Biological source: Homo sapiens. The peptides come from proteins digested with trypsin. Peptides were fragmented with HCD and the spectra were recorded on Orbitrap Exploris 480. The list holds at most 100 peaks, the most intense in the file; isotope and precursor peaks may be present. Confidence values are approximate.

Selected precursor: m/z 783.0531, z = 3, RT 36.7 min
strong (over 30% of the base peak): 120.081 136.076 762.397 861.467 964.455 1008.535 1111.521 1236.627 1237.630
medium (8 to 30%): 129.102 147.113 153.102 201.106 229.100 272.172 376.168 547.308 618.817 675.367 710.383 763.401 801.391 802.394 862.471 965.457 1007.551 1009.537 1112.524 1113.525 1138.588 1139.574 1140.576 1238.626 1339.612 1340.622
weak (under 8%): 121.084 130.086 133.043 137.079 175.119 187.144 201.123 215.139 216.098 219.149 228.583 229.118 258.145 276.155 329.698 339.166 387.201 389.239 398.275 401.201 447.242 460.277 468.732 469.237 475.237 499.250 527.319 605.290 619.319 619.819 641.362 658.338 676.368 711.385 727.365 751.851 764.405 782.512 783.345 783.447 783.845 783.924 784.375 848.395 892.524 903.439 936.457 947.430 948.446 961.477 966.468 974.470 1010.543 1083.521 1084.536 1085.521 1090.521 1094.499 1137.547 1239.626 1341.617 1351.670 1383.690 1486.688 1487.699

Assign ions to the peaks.
y1 147.113, y2 276.155, y3 389.239, y4 460.277, y5 547.308, y6 675.367, y7 762.397, y8 861.467, y9 1008.535, y10 1139.574, y11 1236.627, y11++ 618.817, y12 1383.690, b4 398.275, b5 527.319, b6 641.362, b7 801.391, b7++ 401.201, b8 964.455, b9 1111.521, b11 1339.612, b12 1486.688, y1-H2O 129.102, y1-NH3 130.086, y2-H2O 258.145, y6-NH3 658.338, b8-NH3 947.430, b9-NH3 1094.499, a8 936.457, a9 1083.521, int PM-CO 201.106, int VE-CO 201.123, int SQ 216.098, int PM 229.100, int VE 229.118, int FPM 376.168, int PMFV 475.237, immonium F 120.081, immonium C(cam) 133.043, immonium Y 136.076, immonium F isotope 121.084, immonium Y isotope 137.079, y11++ isotope 619.319, y11++ 2nd isotope 619.819, y6 isotope 676.368, y7 isotope 763.401, y7 2nd isotope 764.405, b7 isotope 802.394, y8 isotope 862.471, b8 isotope 965.457, b8 2nd isotope 966.468, y9 isotope 1009.537, y9 2nd isotope 1010.543, b9 isotope 1112.524, b9 2nd isotope 1113.525, y10 isotope 1140.576, y11 isotope 1237.630, y11 2nd isotope 1238.626, y11 3rd isotope 1239.626, b11 isotope 1340.622, b11 2nd isotope 1341.617, b12 isotope 1487.699

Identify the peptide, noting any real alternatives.
KLGVENC[+57.0215]YFPMFVSQSALEK (prob. 99%)

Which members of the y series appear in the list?
y1, y2, y3, y4, y5, y6, y7, y8, y9, y10, y11 and y12.

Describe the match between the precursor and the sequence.
Theory gives m/z 783.0536; the error is then -0.6 ppm.

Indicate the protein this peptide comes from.
Bifunctional glutamate/proline--tRNA ligase (EPRS1, P07814), residues 1070 to 1089.

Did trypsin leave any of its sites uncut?
1 (after K1).